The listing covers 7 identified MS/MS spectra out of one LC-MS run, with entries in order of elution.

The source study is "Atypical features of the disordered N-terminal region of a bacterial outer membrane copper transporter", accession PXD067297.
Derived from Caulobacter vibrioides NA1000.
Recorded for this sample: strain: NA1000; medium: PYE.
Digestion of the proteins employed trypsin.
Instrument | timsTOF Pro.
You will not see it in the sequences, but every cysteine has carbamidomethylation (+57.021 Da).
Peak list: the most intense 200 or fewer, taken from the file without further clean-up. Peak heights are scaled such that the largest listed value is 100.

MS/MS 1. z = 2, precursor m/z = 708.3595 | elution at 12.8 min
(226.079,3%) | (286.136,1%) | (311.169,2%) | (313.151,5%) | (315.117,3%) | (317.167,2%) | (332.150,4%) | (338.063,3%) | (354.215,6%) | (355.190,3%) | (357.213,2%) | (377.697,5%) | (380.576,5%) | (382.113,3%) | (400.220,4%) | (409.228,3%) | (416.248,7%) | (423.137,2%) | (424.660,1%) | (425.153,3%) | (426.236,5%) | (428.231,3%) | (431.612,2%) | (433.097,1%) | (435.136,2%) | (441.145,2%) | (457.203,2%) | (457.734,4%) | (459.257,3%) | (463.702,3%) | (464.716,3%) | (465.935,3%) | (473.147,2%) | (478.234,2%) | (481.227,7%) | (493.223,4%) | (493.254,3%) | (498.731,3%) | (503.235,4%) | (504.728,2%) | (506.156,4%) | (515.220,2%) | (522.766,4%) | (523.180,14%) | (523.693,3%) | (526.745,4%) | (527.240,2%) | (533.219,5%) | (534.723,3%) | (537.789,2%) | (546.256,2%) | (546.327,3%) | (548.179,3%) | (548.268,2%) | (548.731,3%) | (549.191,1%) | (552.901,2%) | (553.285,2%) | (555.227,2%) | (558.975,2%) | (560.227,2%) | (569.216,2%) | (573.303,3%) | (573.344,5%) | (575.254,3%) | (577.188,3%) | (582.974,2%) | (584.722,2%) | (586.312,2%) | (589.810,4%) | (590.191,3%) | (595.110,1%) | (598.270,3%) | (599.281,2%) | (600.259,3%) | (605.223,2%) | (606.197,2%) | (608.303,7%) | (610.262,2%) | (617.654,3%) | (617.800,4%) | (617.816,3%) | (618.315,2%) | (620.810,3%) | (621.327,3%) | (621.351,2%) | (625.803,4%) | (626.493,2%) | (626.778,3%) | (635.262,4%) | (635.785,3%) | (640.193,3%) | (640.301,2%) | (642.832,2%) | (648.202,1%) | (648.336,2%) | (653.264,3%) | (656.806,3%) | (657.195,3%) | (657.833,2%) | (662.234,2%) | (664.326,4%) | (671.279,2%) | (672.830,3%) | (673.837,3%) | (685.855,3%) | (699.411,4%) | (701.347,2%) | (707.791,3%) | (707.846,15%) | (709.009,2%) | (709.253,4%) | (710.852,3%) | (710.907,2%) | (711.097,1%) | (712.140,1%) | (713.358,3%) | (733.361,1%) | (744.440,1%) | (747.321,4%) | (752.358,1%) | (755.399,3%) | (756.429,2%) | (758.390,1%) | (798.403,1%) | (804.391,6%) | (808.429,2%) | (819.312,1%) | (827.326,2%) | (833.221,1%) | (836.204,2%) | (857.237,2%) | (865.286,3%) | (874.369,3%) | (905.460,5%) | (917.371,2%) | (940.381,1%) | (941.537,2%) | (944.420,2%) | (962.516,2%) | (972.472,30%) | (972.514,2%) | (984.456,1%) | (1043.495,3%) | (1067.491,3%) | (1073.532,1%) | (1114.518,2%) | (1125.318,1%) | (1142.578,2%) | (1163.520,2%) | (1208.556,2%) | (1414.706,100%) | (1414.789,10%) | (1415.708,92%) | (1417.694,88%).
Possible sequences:
- LSTAAPAADEKADR [90%]
Modified residues: none; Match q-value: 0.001
Ions assigned:
m/z 733.361: y6
m/z 804.391: y7
m/z 972.472: y9
m/z 1043.495: y10
m/z 608.303: y12^2
m/z 798.403: b9
m/z 478.234: y9-NH3^2
m/z 426.236: b5-H2O
m/z 1415.708: prec

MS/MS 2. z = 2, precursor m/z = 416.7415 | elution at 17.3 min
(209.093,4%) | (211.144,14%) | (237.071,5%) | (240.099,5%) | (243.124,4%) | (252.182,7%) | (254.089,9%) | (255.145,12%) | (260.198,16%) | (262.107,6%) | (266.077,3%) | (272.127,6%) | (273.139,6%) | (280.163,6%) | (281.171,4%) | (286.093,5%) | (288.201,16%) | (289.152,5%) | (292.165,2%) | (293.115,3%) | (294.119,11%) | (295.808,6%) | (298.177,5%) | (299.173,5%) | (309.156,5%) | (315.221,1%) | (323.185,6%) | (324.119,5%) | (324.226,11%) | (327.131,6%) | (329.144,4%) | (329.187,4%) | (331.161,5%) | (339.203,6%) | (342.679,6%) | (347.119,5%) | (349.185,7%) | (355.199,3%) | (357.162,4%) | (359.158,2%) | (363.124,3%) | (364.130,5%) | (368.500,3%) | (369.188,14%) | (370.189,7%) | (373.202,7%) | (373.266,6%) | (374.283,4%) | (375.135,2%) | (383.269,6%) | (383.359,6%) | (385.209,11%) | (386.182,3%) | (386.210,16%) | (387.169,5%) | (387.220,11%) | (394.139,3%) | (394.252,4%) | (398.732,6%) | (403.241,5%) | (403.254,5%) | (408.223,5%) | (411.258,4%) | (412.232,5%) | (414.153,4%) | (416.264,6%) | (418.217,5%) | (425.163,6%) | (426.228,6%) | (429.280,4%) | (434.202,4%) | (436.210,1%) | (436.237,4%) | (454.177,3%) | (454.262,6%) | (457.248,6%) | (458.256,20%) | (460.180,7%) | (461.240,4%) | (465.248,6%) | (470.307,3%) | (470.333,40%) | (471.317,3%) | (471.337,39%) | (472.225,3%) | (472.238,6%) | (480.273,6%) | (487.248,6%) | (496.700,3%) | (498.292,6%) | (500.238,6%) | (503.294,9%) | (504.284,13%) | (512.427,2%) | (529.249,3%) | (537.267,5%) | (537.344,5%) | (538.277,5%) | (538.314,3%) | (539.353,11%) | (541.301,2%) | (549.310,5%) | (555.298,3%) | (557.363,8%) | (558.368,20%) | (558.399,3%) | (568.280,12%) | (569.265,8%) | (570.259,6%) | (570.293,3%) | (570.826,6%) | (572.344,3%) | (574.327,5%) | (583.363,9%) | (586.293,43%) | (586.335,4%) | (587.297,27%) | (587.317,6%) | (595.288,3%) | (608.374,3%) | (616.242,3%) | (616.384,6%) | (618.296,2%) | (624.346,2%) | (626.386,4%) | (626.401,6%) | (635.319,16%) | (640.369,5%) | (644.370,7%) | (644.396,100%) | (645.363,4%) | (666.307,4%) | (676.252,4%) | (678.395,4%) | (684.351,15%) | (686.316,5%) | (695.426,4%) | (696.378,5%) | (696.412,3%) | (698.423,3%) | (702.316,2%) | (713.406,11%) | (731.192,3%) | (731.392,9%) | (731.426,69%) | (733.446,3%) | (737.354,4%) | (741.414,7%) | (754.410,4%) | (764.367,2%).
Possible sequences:
- TSSSPILK [99%]
Modified residues: none; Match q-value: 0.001
Ions assigned:
m/z 260.198: y2
m/z 470.333: y4
m/z 557.363: y5
m/z 644.396: y6
m/z 731.426: y7
m/z 539.353: y5-H2O
m/z 626.386: y6-H2O
m/z 713.406: y7-H2O
m/z 408.223: prec-NH3^2
m/z 280.163: SPI-H2O internal
m/z 298.177: SPI internal
m/z 324.226: PIL internal
m/z 359.158: SSSP internal
m/z 385.209: SSPI internal
m/z 411.258: SPIL internal

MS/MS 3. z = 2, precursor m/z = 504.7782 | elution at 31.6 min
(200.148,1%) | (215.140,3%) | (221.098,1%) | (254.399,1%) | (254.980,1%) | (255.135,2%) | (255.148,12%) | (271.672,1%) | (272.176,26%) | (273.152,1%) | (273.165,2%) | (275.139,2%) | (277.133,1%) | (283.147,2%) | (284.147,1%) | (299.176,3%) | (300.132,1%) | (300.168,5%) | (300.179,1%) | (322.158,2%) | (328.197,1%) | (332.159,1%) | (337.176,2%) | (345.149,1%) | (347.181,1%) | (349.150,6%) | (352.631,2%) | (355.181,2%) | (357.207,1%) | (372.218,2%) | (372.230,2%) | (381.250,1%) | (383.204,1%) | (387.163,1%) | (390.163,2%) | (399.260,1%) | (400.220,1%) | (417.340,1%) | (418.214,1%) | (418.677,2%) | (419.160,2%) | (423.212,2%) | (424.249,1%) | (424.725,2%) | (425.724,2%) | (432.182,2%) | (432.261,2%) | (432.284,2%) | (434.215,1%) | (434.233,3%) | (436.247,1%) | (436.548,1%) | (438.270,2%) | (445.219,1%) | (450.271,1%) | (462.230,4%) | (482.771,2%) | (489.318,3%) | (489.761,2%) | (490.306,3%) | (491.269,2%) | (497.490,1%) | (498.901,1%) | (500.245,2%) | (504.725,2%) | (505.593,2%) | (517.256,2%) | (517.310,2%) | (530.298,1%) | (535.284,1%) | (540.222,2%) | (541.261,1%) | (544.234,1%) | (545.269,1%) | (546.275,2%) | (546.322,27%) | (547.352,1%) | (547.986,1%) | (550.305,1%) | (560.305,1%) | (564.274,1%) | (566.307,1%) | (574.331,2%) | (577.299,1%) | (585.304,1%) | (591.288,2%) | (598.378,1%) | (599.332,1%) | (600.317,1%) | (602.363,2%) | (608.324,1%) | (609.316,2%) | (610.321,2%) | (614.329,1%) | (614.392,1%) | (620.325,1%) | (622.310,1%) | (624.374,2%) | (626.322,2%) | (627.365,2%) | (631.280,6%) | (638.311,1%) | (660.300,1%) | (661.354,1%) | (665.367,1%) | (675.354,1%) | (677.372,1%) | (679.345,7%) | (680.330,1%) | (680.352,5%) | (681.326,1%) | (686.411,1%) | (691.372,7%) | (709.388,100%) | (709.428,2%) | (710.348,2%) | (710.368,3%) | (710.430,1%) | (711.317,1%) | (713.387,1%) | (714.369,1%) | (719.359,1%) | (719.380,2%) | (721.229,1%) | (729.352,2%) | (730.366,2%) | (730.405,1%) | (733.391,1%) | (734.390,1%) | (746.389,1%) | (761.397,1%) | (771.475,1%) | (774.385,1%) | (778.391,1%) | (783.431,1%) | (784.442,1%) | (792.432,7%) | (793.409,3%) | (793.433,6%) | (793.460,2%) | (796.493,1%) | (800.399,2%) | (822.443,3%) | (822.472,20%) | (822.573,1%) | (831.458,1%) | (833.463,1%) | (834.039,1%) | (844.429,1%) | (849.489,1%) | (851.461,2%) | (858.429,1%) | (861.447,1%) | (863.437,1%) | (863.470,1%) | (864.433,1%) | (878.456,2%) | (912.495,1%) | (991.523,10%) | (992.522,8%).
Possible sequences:
- WIYGGAITK [99%]
Modified residues: none; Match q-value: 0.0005
Ions assigned:
m/z 432.284: y4
m/z 546.322: y6
m/z 709.388: y7
m/z 822.472: y8
m/z 300.168: b2
m/z 761.397: b7
m/z 691.372: y7-H2O
m/z 445.219: b3-H2O
m/z 844.429: b8-H2O
m/z 272.176: a2
m/z 215.140: IT internal
m/z 349.150: YGGA internal

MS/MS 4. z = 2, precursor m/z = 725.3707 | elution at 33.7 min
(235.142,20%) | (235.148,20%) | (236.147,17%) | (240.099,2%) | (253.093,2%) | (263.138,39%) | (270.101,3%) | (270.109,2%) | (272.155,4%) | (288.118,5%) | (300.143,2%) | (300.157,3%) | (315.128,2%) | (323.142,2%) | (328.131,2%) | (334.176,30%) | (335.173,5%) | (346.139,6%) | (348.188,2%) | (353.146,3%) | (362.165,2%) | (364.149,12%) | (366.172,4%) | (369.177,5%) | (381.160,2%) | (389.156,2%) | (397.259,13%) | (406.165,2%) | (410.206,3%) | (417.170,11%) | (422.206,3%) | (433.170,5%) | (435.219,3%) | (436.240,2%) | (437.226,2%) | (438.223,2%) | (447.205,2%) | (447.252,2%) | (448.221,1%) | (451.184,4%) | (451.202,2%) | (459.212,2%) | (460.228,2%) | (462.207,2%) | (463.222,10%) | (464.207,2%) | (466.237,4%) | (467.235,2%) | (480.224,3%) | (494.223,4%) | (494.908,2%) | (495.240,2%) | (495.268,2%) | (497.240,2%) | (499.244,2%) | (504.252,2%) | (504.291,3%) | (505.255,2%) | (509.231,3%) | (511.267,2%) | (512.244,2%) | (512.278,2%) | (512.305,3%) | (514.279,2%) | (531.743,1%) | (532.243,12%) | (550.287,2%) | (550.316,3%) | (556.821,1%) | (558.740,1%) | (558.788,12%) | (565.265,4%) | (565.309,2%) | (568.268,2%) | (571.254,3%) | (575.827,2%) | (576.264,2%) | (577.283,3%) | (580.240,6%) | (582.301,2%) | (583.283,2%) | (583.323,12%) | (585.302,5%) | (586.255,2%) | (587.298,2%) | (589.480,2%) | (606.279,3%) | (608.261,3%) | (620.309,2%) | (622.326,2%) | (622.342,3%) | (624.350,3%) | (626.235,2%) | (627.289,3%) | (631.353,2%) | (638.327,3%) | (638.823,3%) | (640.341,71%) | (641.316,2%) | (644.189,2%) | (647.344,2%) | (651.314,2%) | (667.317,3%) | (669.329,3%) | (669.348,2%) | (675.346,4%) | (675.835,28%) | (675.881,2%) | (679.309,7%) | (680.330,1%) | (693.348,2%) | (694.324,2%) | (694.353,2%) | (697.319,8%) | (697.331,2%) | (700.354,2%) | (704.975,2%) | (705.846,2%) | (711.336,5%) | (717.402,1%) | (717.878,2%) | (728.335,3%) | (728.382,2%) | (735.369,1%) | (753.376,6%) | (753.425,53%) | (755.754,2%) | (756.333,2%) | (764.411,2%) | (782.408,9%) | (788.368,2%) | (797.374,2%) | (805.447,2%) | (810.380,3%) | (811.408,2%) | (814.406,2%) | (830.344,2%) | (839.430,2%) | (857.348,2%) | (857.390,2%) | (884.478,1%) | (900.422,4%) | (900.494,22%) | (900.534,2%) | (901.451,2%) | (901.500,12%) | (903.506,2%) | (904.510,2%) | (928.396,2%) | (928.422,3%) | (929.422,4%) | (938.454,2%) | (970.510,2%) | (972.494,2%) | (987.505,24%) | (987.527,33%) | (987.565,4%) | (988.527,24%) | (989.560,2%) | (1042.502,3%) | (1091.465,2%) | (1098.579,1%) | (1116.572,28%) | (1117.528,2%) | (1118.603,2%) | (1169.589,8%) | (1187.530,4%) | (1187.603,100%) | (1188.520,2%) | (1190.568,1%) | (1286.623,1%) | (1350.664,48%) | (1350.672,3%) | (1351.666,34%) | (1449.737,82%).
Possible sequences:
- VYAESFLGADHLK [99%]
Modified residues: none; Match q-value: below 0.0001
Ions assigned:
m/z 397.259: y3
m/z 512.278: y4
m/z 583.323: y5
m/z 640.341: y6
m/z 753.425: y7
m/z 900.494: y8
m/z 987.527: y9
m/z 1116.572: y10
m/z 558.788: y10^2
m/z 1187.603: y11
m/z 1350.672: y12
m/z 675.835: y12^2
m/z 263.138: b2
m/z 334.176: b3
m/z 463.222: b4
m/z 697.319: b6
m/z 938.454: b9
m/z 565.309: y5-H2O
m/z 622.326: y6-H2O
m/z 970.510: y9-NH3
m/z 1169.589: y11-H2O
m/z 585.302: y11-H2O^2
m/z 667.317: y12-NH3^2
m/z 532.243: b5-H2O
m/z 679.309: b6-H2O
m/z 235.142: a2
m/z 669.329: a6
m/z 1449.737: prec
m/z 253.093: DH internal
m/z 270.109: AES-H2O internal
m/z 288.118: AES internal
m/z 346.139: YAE-H2O internal
m/z 364.149: YAE internal
m/z 451.184: YAES internal
m/z 901.500: y8 iso1
m/z 988.527: y9 iso1

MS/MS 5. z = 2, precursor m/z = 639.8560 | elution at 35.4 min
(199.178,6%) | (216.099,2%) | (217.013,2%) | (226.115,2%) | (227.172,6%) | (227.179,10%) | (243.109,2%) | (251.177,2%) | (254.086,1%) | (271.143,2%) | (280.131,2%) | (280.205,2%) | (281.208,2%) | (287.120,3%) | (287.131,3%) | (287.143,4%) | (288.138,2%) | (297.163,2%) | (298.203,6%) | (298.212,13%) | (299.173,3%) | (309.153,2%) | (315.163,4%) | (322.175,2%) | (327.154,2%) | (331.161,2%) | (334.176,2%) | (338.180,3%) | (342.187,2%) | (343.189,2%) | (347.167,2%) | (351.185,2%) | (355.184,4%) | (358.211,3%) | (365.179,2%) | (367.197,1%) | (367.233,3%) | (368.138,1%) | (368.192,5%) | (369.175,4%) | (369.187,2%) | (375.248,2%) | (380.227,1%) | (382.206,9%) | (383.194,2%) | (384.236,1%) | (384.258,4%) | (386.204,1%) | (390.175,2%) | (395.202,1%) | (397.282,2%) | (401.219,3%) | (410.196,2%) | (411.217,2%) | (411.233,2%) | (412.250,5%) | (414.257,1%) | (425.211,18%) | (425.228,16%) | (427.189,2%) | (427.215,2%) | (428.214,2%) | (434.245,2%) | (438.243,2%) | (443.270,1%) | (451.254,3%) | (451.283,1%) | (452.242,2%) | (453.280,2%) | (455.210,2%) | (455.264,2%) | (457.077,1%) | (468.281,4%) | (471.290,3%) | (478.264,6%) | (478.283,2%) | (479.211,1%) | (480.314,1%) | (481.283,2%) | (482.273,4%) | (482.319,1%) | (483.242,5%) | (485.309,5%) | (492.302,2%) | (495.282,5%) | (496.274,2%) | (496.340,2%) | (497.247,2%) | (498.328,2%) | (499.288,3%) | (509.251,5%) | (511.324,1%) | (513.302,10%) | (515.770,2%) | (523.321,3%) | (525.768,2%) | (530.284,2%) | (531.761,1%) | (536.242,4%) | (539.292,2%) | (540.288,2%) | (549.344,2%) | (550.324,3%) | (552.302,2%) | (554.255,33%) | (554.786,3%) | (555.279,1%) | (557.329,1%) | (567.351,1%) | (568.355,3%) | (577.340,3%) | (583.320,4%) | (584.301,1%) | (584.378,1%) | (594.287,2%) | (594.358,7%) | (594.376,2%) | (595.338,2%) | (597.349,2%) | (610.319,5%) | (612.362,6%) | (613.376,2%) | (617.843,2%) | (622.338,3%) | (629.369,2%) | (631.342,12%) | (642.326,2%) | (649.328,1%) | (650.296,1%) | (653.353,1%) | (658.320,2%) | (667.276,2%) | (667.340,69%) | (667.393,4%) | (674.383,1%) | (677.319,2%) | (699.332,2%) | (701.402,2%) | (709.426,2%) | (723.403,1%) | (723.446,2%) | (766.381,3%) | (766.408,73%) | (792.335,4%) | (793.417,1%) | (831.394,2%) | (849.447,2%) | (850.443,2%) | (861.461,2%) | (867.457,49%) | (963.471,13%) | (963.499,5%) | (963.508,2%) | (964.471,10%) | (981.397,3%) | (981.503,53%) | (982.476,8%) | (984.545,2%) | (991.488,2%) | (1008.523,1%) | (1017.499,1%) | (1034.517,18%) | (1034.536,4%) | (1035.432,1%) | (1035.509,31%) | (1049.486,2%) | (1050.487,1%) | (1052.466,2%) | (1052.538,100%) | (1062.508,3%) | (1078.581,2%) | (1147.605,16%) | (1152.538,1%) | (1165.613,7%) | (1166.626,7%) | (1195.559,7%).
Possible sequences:
- LLANTVIESYR [99%]
Modified residues: none; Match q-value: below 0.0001
Ions assigned:
m/z 338.180: y2
m/z 425.211: y3
m/z 554.255: y4
m/z 667.340: y5
m/z 334.176: y5^2
m/z 766.408: y6
m/z 867.457: y7
m/z 981.503: y8
m/z 1052.538: y9
m/z 1165.613: y10
m/z 583.320: y10^2
m/z 227.179: b2
m/z 298.212: b3
m/z 412.250: b4
m/z 513.302: b5
m/z 612.362: b6
m/z 536.242: y4-H2O
m/z 649.328: y5-H2O
m/z 849.447: y7-H2O
m/z 850.443: y7-NH3
m/z 425.228: y7-H2O^2
m/z 963.499: y8-H2O
m/z 1034.536: y9-H2O
m/z 1035.509: y9-NH3
m/z 1147.605: y10-H2O
m/z 280.205: b3-H2O
m/z 495.282: b5-H2O
m/z 496.274: b5-NH3
m/z 594.358: b6-H2O
m/z 595.338: b6-NH3
m/z 199.178: a2
m/z 384.258: a4
m/z 485.309: a5
m/z 584.378: a6
m/z 631.342: prec-NH3^2
m/z 216.099: NT internal
m/z 299.173: LAN internal
m/z 315.163: NTV internal
m/z 386.204: ANTV internal
m/z 1166.626: y10 iso1

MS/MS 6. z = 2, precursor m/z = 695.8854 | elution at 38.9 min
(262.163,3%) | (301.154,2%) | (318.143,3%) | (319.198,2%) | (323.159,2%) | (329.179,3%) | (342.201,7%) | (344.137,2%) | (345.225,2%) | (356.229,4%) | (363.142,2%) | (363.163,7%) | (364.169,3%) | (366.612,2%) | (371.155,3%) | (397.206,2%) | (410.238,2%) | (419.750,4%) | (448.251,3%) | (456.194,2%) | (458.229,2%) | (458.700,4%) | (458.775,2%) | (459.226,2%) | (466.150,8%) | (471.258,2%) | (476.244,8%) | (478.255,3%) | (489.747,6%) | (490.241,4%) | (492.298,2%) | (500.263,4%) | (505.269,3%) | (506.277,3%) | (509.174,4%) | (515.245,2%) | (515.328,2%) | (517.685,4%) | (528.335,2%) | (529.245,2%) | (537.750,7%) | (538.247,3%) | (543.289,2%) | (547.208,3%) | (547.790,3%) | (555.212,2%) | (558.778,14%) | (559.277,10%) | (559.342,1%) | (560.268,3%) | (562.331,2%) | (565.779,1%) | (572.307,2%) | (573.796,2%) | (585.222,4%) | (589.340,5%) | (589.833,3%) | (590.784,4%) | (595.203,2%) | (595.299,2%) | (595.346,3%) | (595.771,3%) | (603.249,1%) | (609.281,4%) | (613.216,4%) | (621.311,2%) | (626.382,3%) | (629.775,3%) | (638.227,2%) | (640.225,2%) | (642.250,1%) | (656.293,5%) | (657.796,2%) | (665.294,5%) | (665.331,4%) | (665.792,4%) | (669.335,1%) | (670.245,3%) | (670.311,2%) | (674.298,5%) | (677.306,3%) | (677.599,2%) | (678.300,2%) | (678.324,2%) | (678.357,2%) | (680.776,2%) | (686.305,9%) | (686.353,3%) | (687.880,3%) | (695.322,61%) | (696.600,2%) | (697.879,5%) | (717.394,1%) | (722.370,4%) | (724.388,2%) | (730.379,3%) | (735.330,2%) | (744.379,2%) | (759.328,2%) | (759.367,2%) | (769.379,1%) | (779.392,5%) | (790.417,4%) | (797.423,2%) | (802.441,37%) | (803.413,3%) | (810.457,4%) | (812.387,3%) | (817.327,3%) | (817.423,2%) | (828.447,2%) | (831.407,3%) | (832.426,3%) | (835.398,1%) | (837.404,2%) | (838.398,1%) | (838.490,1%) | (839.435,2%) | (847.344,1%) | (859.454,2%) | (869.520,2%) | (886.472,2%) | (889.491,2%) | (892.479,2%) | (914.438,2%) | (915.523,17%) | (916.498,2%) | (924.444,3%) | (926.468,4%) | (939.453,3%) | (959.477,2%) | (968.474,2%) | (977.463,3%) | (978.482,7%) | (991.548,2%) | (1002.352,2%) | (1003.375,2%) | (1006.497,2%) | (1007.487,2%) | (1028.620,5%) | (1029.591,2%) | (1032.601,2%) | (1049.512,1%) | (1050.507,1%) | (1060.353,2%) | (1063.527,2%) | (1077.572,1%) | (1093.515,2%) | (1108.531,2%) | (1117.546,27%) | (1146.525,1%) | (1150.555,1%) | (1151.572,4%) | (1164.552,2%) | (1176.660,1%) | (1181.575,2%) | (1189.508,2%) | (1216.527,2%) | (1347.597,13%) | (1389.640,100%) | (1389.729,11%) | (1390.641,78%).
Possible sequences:
- SQFILPTVQTTR [90%]
Modified residues: none; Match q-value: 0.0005
Ions assigned:
m/z 505.269: y4
m/z 802.441: y7
m/z 915.523: y8
m/z 1028.620: y9
m/z 363.163: b3
m/z 476.244: b4
m/z 589.340: b5
m/z 459.226: b4-NH3
m/z 572.307: b5-NH3
m/z 448.251: a4
m/z 364.169: b3 iso1

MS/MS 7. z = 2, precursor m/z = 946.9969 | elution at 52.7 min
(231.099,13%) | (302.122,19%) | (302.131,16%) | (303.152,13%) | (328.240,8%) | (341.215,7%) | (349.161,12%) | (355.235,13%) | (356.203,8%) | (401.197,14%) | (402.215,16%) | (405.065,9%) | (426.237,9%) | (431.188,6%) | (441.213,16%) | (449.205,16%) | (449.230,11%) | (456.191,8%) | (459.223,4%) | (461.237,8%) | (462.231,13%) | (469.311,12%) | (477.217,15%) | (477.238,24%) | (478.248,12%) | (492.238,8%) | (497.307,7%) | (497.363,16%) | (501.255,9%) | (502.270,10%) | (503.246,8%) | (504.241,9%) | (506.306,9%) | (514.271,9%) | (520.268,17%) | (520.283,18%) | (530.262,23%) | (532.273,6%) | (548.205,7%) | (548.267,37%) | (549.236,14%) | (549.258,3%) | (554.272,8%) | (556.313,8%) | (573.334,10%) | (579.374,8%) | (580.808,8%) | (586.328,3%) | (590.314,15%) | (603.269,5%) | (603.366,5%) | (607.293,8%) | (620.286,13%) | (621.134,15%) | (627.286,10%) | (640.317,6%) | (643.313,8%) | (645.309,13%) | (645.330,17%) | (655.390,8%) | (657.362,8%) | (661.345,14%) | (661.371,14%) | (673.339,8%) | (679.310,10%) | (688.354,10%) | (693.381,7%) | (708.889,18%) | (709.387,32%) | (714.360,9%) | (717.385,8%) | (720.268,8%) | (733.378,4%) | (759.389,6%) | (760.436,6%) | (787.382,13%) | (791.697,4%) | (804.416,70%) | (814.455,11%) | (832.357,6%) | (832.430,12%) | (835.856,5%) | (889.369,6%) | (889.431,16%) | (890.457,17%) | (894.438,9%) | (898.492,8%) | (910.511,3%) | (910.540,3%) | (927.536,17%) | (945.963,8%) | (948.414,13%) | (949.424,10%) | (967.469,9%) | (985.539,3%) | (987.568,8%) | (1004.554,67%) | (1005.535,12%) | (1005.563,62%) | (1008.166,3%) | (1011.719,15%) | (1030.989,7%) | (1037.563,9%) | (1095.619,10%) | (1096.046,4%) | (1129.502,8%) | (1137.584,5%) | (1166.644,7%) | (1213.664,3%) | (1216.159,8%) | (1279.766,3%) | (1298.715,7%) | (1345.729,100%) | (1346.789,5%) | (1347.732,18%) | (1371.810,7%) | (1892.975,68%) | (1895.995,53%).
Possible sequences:
- FVTEAPIMPFVSIQSAR [90%]
Modified residues: none; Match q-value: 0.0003
Ions assigned:
m/z 661.371: y6
m/z 760.436: y7
m/z 1004.554: y9
m/z 1345.729: y12
m/z 708.889: y13^2
m/z 477.238: b4
m/z 548.267: b5
m/z 645.330: b6
m/z 889.431: b8
m/z 556.313: y5-H2O
m/z 890.457: y8-NH3
m/z 459.223: b4-H2O
m/z 530.262: b5-H2O
m/z 1005.563: y9 iso1